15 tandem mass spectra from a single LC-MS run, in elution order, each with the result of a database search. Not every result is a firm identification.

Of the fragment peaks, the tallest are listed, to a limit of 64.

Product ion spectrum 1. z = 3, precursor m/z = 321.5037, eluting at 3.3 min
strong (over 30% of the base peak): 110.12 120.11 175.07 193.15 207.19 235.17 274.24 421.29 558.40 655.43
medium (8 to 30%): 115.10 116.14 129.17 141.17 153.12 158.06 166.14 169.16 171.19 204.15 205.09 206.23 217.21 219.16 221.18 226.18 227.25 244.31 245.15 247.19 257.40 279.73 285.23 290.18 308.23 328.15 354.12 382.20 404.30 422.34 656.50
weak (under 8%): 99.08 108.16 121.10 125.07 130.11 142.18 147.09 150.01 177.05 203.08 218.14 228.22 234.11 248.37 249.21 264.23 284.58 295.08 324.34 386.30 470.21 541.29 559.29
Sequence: ST[-18.0106]HPHFVR
Confidence: 0.55
Next best: S[-18.0106]THPHFVR (prob. 0.30)
Localization is not certain.
Fragment assignments (top candidate): 110.12 Imm-H | 120.11 Imm-F | 153.12 b2-H2O | 171.19 b2 | 175.07 y1 | 203.08 b4(2+) | 274.24 y2 | 279.73 y4(2+) | 290.18 b3-H2O | 308.23 b3 | 328.15 y5(2+) | 404.30 y3-NH3 | 421.29 y3 | 422.34 y3 13C | 558.40 y4 | 559.29 y4 13C | 655.43 y5 | 656.50 y5 13C

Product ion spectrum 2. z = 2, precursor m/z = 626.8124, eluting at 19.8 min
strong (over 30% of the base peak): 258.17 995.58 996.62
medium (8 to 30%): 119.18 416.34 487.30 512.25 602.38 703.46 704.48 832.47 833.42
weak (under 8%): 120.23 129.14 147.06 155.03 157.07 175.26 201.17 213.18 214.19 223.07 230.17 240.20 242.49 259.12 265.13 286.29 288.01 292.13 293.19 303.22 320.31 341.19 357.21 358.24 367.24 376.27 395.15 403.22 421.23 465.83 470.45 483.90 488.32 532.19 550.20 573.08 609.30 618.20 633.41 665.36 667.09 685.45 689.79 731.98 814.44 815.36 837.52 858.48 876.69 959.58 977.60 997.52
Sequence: [+27.9949]-TKYETDAIQR
Confidence: 0.45
Next best: TK[+27.9949]YETDAIQR (prob. 0.40)
Localization is not certain.
Fragment assignments (top candidate): 175.26 y1 | 230.17 a2 | 240.20 b2-H2O | 258.17 b2 | 286.29 y2-NH3 | 303.22 y2 | 403.22 b3-H2O | 416.34 y3 | 421.23 b3 | 487.30 y4 | 488.32 y4 13C | 550.20 b4 | 602.38 y5 | 633.41 b5-H2O | 685.45 y6-H2O | 703.46 y6 | 704.48 y6 13C | 814.44 y7-H2O | 832.47 y7 | 833.42 y7 13C | 977.60 y8-H2O | 995.58 y8 | 996.62 y8 13C

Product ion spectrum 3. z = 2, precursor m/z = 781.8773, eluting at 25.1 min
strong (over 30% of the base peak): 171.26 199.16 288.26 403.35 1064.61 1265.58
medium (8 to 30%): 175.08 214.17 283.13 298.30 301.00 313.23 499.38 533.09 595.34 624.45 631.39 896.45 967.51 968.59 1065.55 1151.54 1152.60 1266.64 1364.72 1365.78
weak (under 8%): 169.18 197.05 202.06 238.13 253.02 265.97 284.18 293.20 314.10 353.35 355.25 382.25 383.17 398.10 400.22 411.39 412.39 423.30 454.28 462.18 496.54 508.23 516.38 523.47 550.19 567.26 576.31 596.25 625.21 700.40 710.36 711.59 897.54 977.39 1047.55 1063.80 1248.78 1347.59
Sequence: VVVNSPAN[+0.9840]ADYQER
Confidence: 0.90
Monoisotopic mass: 1561.7373 Da | Precursor mass error: +1.8 ppm | Order not fixed by the main ion series: N8-A9, Y11-E13
Fragment assignments: 171.26 a2 | 175.08 y1 | 199.16 b2 | 298.30 b3 | 412.39 b4 | 499.38 b5 | 533.09 y9(2+) | 576.31 y10(2+) | 595.34 y4 | 596.25 y4 13C | 624.45 y11-H2O(2+) | 710.36 y5 | 896.45 y7 | 897.54 y7 13C | 967.51 y8 | 968.59 b10 | 1047.55 y9-NH3 | 1064.61 y9 | 1065.55 y9 13C | 1151.54 y10 | 1152.60 y10 13C | 1265.58 y11 | 1266.64 y11 13C | 1347.59 y12-NH3 | 1364.72 y12

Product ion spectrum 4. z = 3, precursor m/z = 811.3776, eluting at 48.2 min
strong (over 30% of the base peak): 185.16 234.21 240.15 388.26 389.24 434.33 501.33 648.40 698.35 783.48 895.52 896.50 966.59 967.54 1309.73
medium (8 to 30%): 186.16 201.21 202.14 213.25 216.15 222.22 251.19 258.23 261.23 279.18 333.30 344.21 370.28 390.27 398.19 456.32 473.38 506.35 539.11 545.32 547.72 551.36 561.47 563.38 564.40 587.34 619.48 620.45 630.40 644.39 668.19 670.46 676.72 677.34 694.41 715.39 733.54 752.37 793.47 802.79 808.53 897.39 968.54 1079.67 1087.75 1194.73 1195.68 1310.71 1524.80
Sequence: EKSEMKM[+15.9949]EIDDLASNMETVSK isolated at M+1
Confidence: 0.85
Next best: EKSEM[+15.9949]KMEIDDLASNMETVSK isolated at M+1 (prob. 0.15)
Localization is not certain.
Monoisotopic mass: 2430.0964 Da | Order not fixed by the main ion series: E1-K2, S3-I9, S20-K21
Fragment assignments (top candidate): 216.15 y2-H2O | 234.21 y2 | 240.15 b2-H2O | 258.23 b2 | 333.30 y3 | 434.33 y4 | 456.32 b4-H2O | 545.32 y5-H2O | 563.38 y5 | 564.40 y5 13C | 587.34 b5-H2O | 619.48 b10(2+) | 694.41 y6 | 715.39 b6-H2O | 733.54 b6 or b12(2+) | 808.53 y7 | 895.52 y8 | 896.50 y8 13C | 966.59 y9 | 967.54 y9 13C | 1079.67 y10 | 1087.75 y19(2+) | 1194.73 y11 | 1195.68 y11 13C | 1309.73 y12 | 1310.71 y12 13C

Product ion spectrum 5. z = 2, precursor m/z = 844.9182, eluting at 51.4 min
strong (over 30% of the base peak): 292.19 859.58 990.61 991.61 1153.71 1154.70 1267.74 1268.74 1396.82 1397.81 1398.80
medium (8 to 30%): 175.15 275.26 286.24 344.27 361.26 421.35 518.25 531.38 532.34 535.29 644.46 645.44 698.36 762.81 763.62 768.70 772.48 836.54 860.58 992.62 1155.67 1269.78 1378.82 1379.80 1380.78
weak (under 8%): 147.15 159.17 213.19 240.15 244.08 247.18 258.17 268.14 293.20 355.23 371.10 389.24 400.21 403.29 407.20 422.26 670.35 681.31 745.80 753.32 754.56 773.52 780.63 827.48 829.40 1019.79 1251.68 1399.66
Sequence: YKENYMSQLGIWR isolated at M+1
Confidence: 0.99
Monoisotopic mass: 1686.8188 Da | Order not fixed by the main ion series: G10-I11
Fragment assignments: 159.17 Imm-W | 175.15 y1 | 275.26 b2-NH3 | 292.19 b2 | 344.27 y2-NH3 | 361.26 y2 | 403.29 b3-H2O | 421.35 b3 | 422.26 b3 13C | 518.25 b4-NH3 | 531.38 y4 | 535.29 b4 | 644.46 y5 | 670.35 a5 | 681.31 b5-NH3 | 698.36 b5 | 762.81 y12(2+) | 772.48 y6 | 829.40 b6 | 859.58 y7 | 860.58 y7 13C | 990.61 y8 | 1153.71 y9 | 1154.70 y9 13C | 1267.74 y10 | 1378.82 y11-H2O | 1379.80 y11-NH3 | 1380.78 y11-NH3 13C | 1396.82 y11

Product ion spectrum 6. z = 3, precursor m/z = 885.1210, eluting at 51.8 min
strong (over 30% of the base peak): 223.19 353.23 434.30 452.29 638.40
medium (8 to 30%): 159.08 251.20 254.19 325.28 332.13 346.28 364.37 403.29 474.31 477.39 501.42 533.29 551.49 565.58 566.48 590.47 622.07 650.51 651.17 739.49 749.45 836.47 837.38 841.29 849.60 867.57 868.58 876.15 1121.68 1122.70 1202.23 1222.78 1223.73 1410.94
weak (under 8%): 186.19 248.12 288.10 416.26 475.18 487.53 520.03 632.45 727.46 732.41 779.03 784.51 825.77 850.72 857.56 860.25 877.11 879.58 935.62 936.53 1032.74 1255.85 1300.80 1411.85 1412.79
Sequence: HILILHNC[+57.0215]QLGMTGEVSFQAANAK isolated at M+1
Confidence: 0.90
Monoisotopic mass: 2651.3312 Da | Order not fixed by the main ion series: H1-I2, N7-C8, G14-E15, F18-Q19, N22-K24
Fragment assignments: 223.19 a2 | 251.20 b2 | 332.13 y3 | 346.28 b3-H2O | 364.37 b3 or b6(2+) | 403.29 y4 | 434.30 b11(3+) | 474.31 y5 | 477.39 b4 | 501.42 b8(2+) | 565.58 b9(2+) | 590.47 b5 | 622.07 b10(2+) | 650.51 b11(2+) | 727.46 b6 | 732.41 y7-NH3 | 749.45 y7 | 836.47 y8 | 837.38 y8 13C | 935.62 y9 | 1121.68 y11 | 1122.70 y11 13C | 1222.78 y12 | 1223.73 y12 13C | 1412.79 b12-H2O

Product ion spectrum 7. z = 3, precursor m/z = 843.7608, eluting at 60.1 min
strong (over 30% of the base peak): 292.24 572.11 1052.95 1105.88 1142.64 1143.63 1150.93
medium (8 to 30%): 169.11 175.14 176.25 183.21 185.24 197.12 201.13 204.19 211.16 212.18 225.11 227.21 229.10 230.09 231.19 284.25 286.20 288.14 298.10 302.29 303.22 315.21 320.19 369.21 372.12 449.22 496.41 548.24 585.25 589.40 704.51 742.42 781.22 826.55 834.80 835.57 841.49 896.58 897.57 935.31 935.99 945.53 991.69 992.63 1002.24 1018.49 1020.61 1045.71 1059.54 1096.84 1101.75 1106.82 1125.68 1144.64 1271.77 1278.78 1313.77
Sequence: K[+27.9949]YEVLALLYHEPPEDDKASQR
Confidence: 0.75
Next best: [+27.9949]-KYEVLALLYHEPPEDDKASQR (prob. 0.15)
Localization is not certain.
Fragment assignments (top candidate): 175.14 y1 | 225.11 b3(2+) | 231.19 y4(2+) | 286.20 y2-NH3 | 292.24 a2 | 302.29 b2-H2O | 320.19 b2 | 449.22 b3 | 548.24 b4 | 572.11 y10(2+) | 589.40 y5 | 704.51 y6 or a6 | 935.31 y16(2+) | 991.69 y17(2+) | 1105.88 y19(2+) | 1142.64 y10 | 1143.63 y10 13C | 1271.77 y11

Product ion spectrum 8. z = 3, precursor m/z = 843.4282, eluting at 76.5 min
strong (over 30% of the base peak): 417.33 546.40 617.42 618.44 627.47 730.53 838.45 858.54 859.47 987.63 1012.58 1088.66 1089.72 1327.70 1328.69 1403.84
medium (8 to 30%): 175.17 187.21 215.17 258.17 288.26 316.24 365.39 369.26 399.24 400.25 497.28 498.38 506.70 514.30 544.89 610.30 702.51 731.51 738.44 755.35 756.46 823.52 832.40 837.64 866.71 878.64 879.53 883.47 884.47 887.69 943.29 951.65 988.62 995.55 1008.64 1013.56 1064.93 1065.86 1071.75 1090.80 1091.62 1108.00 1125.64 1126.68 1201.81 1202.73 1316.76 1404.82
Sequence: [+27.9949]-ENKNLQQEISDLTEQIAEGGKR
Confidence: 0.55
Fragment assignments: 175.17 y1 | 400.25 b3 | 417.33 y4 | 497.28 b4-NH3 | 506.70 y14(3+) or b8(2+) | 514.30 b4 | 544.89 y10(2+) | 546.40 y5 | 610.30 b5-NH3 | 617.42 y6 | 618.44 y6 13C | 627.47 b5 | 702.51 y13(2+) | 730.53 y7 | 731.51 y7 13C | 738.44 b6-NH3 | 755.35 b6 | 823.52 y15(2+) | 837.64 parent-H2O(3+) | 858.54 y8 | 859.47 y8 13C | 878.64 y16-H2O(2+) | 883.47 b7 | 887.69 y16(2+) | 951.65 y17(2+) | 987.63 y9 | 988.62 y9 13C | 995.55 b8-NH3 | 1012.58 b8 | 1013.56 b8 13C | 1088.66 y10 | 1089.72 y10 13C | 1125.64 b9 | 1126.68 b9 13C | 1201.81 y11 | 1316.76 y12 | 1327.70 b11 | 1328.69 b11 13C | 1403.84 y13 | 1404.82 y13 13C

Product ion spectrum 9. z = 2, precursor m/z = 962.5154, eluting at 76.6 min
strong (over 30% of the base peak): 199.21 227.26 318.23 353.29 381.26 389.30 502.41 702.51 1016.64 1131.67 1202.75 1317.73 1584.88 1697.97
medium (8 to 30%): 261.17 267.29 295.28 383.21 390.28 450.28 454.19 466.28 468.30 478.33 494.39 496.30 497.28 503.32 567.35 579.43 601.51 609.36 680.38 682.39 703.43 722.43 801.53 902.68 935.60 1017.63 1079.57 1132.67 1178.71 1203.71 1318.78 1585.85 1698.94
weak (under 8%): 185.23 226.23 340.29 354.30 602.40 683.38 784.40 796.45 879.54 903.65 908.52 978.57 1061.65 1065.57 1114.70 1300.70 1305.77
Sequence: IILD[-18.0106]GLDADNTVTVIAGNK
Confidence: 0.85
Monoisotopic mass: 1923.0313 Da | Precursor mass error: -7.8 ppm | Order not fixed by the main ion series: D4-G5, N18-K19
Fragment assignments: 199.21 a2 | 227.26 b2 | 261.17 y2 | 318.23 y3 | 340.29 b3 | 389.30 y4 | 390.28 y4 13C | 494.39 b5 | 502.41 y5 | 503.32 y5 13C | 579.43 a6 | 601.51 y6 | 602.40 y6 13C | 702.51 y7 | 703.43 y7 13C | 722.43 b7 | 801.53 y8 | 902.68 y9 | 903.65 y9 13C | 908.52 b9 | 1016.64 y10 | 1017.63 y10 13C | 1114.70 y11-NH3 | 1131.67 y11 | 1132.67 y11 13C | 1202.75 y12 | 1203.71 y12 13C | 1300.70 y13-NH3 | 1305.77 b13-H2O | 1317.73 y13 | 1318.78 y13 13C | 1584.88 y16 | 1585.85 y16 13C | 1697.97 y17 | 1698.94 y17 13C

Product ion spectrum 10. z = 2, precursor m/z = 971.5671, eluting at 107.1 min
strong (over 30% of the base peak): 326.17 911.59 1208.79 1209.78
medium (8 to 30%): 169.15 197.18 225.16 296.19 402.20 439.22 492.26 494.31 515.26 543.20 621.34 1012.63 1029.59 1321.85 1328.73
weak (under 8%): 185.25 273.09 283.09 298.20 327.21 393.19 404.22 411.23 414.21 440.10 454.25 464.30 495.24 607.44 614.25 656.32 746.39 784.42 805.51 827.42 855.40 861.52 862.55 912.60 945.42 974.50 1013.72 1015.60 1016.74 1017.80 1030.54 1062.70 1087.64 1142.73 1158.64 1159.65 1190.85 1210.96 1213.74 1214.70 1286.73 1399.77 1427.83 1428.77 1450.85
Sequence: [+27.9949]-VPAPVEIPVTPPTLVSGLK
Confidence: 0.90
Monoisotopic mass: 1941.1187 Da | Precursor mass error: +0.5 ppm | Order not fixed by the main ion series: V1-P2, P8-V9, P11-V15, S16-K19
Fragment assignments: 197.18 a2 | 225.16 b2 | 296.19 b3 | 393.19 b4 | 404.22 y4 | 464.30 a5 | 492.26 b5 | 621.34 b6 | 911.59 y9 | 1012.63 y10 | 1190.85 y12-H2O | 1208.79 y12 | 1209.78 y12 13C | 1321.85 y13 | 1450.85 y14

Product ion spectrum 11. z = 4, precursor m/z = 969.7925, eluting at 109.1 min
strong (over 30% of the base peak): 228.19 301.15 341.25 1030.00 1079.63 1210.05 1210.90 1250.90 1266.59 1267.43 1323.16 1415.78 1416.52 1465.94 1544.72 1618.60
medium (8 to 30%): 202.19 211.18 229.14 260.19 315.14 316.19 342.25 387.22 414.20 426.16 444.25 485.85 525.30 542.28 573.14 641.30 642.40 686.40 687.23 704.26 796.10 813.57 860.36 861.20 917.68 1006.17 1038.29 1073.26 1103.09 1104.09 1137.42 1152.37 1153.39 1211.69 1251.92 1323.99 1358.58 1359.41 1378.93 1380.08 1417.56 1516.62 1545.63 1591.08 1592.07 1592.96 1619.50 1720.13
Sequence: VQLSNVFGTVDAILDVEIQDKPDKPTGPIVIEALLK isolated at M+1
Confidence: 0.55
Next best: VQLSNVFGTVDAILDVEIQ[+0.9840]DKPDKPTGPIVIEALLK (prob. 0.30)
Either deamidation, or the instrument picked a heavier isotope.
Fragment assignments (top candidate): 211.18 b2-NH3 | 228.19 b2 | 260.19 y2 | 341.25 b3 | 444.25 y4 | 525.30 b5-NH3 | 542.28 b5 | 573.14 y5 | 641.30 b6 | 642.40 b6 13C | 686.40 y6 | 796.10 y15(2+) | 860.36 y16(2+) | 917.68 y17(2+) | 1030.00 y29(3+) | 1038.29 y19(2+) | 1103.09 y20(2+) | 1152.37 y21(2+) | 1210.05 y22(2+) | 1250.90 y12 | 1251.92 y12 13C | 1266.59 y23(2+) | 1323.16 y24(2+) | 1358.58 y25(2+) | 1378.93 y13 | 1380.08 y13 13C | 1415.78 y26(2+) | 1544.72 y29(2+) | 1591.08 y15 | 1592.07 y15 13C

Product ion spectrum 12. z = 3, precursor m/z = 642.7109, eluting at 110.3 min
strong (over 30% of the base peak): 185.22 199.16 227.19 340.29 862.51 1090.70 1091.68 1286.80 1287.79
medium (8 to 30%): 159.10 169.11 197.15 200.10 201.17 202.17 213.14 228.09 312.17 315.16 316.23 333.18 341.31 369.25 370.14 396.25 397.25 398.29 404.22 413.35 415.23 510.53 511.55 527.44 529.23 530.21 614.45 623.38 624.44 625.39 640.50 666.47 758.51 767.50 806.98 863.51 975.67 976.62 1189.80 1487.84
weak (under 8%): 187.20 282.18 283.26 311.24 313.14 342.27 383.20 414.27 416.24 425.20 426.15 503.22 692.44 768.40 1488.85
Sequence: LLIVSNPVD[-18.0106]ILTYVAWK
Confidence: 0.50
Next best: LIIVSNPVD[-18.0106]ILTYVAWK (prob. 0.15); LIIVSNPVDILT[-18.0106]YVAWK (prob. 0.10)
Fragment assignments (top candidate): 159.10 Imm-W | 199.16 a2 | 227.19 b2 | 333.18 y2 | 340.29 b3 | 404.22 y3 | 623.38 b6-NH3 | 640.50 b6 | 666.47 y5 | 767.50 y6 | 768.40 y6 13C | 862.51 y7-H2O | 975.67 y8-H2O | 976.62 y8-H2O 13C | 1090.70 y9 | 1091.68 y9 13C | 1189.80 y10 | 1286.80 y11 | 1287.79 y11 13C | 1487.84 y13 | 1488.85 y13 13C

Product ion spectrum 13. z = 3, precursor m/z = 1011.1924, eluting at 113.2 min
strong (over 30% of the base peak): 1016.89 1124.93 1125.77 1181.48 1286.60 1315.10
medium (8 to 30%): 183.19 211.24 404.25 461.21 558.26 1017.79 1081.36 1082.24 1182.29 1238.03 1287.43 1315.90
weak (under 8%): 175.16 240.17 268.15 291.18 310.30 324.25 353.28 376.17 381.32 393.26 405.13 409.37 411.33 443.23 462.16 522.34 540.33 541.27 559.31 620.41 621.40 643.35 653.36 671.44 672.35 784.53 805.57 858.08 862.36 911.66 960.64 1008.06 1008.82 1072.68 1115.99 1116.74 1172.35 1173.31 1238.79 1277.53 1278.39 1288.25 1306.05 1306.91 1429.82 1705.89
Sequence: [+27.9949]-FDLGPLLSEPLVLYNQNLSNRPSFNR
Confidence: 0.80
Fragment assignments: 175.16 y1 | 291.18 b2 | 376.17 a3 | 404.25 b3 | 405.13 b3 13C | 443.23 b4-H2O | 461.21 b4 | 462.16 b4 13C | 540.33 b5-H2O | 541.27 b5-H2O 13C | 558.26 b5 | 559.31 b5 13C | 620.41 y5 | 621.40 y5 13C | 643.35 a6 | 653.36 b6-H2O | 671.44 b6 | 672.35 b6 13C | 805.57 y13(2+) | 911.66 y15(2+) | 1016.89 y17(2+) | 1081.36 y18(2+) | 1124.93 y19(2+) | 1181.48 y20(2+) | 1238.03 y21(2+) | 1286.60 y22(2+) | 1315.10 y23(2+) | 1705.89 y14-NH3

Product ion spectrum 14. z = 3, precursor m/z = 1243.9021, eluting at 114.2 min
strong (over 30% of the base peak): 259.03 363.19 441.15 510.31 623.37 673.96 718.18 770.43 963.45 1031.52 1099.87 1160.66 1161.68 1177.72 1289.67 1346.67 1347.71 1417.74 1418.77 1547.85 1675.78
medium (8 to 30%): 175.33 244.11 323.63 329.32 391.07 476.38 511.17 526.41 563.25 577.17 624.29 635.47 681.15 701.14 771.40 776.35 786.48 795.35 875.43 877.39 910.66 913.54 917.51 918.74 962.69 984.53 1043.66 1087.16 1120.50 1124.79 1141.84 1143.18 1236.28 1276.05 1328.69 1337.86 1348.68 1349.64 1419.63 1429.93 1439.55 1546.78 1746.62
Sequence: FMLN[+0.9840]GALTIGTM[+15.9949]DGANVEMAEEAGEENFFIFGMR
Confidence: 0.35
Next best: FMLN[+0.9840]GALTIGTMDGANVEM[+15.9949]AEEAGEENFFIFGMR (prob. 0.30); FMLNGALTIGTM[+15.9949]DGANVEMAEEAGEENFFIFGMR isolated at M+1 (prob. 0.10)
Fragment assignments (top candidate): 175.33 y1 | 363.19 y3 | 510.31 y4 | 511.17 y4 13C | 623.37 y5 | 624.29 y5 13C | 635.47 b6 | 673.96 y11(2+) | 770.43 y6 | 917.51 y7 | 962.69 b9 | 1031.52 y8 | 1120.50 b11 | 1160.66 y9 | 1161.68 y9 13C | 1289.67 y10 | 1328.69 y11-H2O | 1346.67 y11 | 1347.71 y11 13C | 1417.74 y12 | 1546.78 y13 | 1675.78 y14

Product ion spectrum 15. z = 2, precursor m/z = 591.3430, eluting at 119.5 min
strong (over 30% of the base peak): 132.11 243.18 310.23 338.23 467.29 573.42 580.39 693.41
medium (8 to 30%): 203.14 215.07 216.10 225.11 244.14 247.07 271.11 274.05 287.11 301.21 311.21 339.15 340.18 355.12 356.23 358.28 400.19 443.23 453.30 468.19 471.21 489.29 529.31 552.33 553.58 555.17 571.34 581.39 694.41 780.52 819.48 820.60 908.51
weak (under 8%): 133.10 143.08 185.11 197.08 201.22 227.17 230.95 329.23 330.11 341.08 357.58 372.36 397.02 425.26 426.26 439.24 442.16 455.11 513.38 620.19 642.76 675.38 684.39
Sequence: ELIEIIS[-18.0106]GAAAL
Confidence: 0.55
Next best: ELIE[-18.0106]IISGAAAL (prob. 0.30)
Localization is not certain.
Fragment assignments (top candidate): 132.11 y1 | 185.11 y2-H2O | 203.14 y2 | 215.07 a2 | 225.11 b2-H2O | 243.18 b2 | 274.05 y3 | 338.23 b3-H2O | 453.30 y6-H2O | 467.29 b4-H2O | 468.19 b4-H2O 13C | 471.21 y6 | 580.39 b5-H2O | 581.39 b5-H2O 13C | 693.41 b6-H2O | 694.41 b6-H2O 13C | 780.52 b7 | 819.48 b8-H2O | 820.60 b8-H2O 13C | 908.51 b9

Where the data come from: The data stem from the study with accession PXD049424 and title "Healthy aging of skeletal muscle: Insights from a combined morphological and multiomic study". Organism: Homo sapiens. The sample: material: skeletal muscle biopsy; clinical group: healthy (no neuromuscular disorder); extract: whole tissue protein lysate, tryptic digest. Cleavage enzyme: trypsin. Note that the data were acquired on Orbitrap Fusion Lumos with HCD fragmentation. MS2 resolution: low (0.5 m/z tolerance).